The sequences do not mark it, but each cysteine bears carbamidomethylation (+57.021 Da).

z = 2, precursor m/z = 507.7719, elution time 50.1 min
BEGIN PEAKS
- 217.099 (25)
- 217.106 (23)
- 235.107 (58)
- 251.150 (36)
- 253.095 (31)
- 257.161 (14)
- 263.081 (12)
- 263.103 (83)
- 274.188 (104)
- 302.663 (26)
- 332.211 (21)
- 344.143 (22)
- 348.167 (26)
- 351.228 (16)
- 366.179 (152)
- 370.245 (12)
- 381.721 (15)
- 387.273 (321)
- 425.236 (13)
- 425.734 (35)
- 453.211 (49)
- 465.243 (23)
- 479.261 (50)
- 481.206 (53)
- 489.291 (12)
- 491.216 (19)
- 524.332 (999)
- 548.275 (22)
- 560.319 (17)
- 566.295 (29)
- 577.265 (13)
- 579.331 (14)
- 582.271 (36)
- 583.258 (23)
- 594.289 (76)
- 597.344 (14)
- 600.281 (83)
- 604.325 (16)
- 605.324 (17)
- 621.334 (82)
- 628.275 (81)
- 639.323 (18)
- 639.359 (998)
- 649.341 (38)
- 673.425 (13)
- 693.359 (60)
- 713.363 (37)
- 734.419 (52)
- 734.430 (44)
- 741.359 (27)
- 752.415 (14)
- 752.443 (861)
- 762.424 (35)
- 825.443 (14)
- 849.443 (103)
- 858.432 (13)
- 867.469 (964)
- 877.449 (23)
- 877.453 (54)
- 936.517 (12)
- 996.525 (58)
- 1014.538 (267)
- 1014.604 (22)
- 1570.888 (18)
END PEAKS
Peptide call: FDLDHLVR
Est. probability: 0.50
Other contenders: FDLDHIVR (prob. 0.50)
Mass alone cannot separate the I and L versions.
Annotated peaks, assuming the first:
m/z 274.188: y(2)+
m/z 387.273: y(3)+
m/z 524.332: y(4)+
m/z 639.359: y(5)+
m/z 752.443: y(6)+
m/z 867.469: y(7)+
m/z 263.103: b(2)+
m/z 491.216: b(4)+
m/z 628.275: b(5)+
m/z 741.359: b(6)+
m/z 257.161: y(2)-NH3+
m/z 370.245: y(3)-NH3+
m/z 734.430: y(6)-H2O+
m/z 425.236: y(7)-H2O++
m/z 235.107: a(2)+
m/z 600.281: a(5)+
m/z 713.363: a(6)+
m/z 1014.538: precursor+
m/z 251.150: int HL
m/z 253.095: int DH
m/z 344.143: int DLD
m/z 366.179: int LDH
m/z 465.243: int DHLV
m/z 479.261: int LDHL
m/z 481.206: int DLDH

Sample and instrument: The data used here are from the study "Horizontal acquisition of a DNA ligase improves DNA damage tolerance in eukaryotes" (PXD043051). The sample was taken from Adineta vaga. The protease here was trypsin. Spectra from timsTOF Pro.